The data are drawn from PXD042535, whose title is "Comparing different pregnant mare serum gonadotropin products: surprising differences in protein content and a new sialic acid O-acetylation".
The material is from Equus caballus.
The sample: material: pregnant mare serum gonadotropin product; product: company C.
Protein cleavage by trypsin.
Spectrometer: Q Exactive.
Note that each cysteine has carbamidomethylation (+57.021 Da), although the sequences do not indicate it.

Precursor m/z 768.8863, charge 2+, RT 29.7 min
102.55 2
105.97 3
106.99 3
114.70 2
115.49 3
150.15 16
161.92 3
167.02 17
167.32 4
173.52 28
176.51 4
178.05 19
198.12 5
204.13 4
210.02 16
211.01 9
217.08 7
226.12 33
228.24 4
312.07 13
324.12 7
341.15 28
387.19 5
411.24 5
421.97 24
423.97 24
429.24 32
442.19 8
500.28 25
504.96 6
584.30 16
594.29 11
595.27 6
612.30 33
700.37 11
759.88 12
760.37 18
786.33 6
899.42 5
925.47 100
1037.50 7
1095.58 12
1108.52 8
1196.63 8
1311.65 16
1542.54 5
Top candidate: PQDTGLPQAEAPQGK
Certainty: firm, 99%
Theoretical neutral mass: 1535.7580 Da | Error: +0.0 ppm | Source protein: Golgi membrane protein 1 (GOLM1, A0A9L0R3F3) | Residues: 239-253 | Precursor neutral mass: 1535.758 Da
Assignments: 198.12 a2; 204.13 y2; 217.08 int. DT; 226.12 b2; 324.12 b3-NH3; 341.15 b3; 387.19 int. DTGL; 411.24 y4-H2O; 429.24 y4; 442.19 b4; 500.28 y5; 584.30 a6; 594.29 b6-H2O; 595.27 b6-NH3; 612.30 b6; 700.37 y7; 759.88 precursor-H2O²⁺; 760.37 precursor-NH3²⁺; 925.47 y9; 1095.58 y11; 1108.52 b11; 1196.63 y12; 1311.65 y13